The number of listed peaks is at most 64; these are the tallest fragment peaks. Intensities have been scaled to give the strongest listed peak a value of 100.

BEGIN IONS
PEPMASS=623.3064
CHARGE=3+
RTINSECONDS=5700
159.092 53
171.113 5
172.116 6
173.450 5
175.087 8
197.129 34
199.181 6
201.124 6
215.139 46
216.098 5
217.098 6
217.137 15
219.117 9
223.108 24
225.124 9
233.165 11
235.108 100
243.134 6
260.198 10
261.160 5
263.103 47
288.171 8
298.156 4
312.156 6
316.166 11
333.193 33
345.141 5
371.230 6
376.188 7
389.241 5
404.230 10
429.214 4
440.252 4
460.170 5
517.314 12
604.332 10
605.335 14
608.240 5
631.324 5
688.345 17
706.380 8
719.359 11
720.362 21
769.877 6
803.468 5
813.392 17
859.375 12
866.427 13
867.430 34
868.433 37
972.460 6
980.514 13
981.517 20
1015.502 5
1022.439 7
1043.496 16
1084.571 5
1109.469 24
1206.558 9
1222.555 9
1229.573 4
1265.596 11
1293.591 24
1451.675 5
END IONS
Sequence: ELSYNNIRDMDLAWK, probability 99%
Molecular formula: C82H126N22O26S; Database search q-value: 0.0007; From protein: Bifunctional purine biosynthesis protein PurH (purH, Q8REV6); Species: Fusobacterium nucleatum; Precursor neutral mass: 1866.897 Da
Labelled peaks:
159.092 W immonium
215.139 a2
225.124 b2-H2O
243.134 b2
312.156 b3-H2O
316.166 y2-NH3
333.193 y2
404.230 y3
517.314 y4
631.324 y10²⁺
688.345 y11²⁺
769.877 y12²⁺
813.392 y13²⁺

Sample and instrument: In terms of species, the sample is from Fusobacterium nucleatum subsp. nucleatum ATCC 23726. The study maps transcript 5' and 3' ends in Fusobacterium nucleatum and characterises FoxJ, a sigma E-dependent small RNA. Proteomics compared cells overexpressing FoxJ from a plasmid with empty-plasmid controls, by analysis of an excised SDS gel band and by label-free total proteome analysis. Experimental condition: strain: ATCC 23726; material: cells; genome: NZ_CP028109.1. Enzyme used for proteolysis: trypsin. Peptides were fragmented with HCD and the spectra were recorded on Orbitrap Fusion.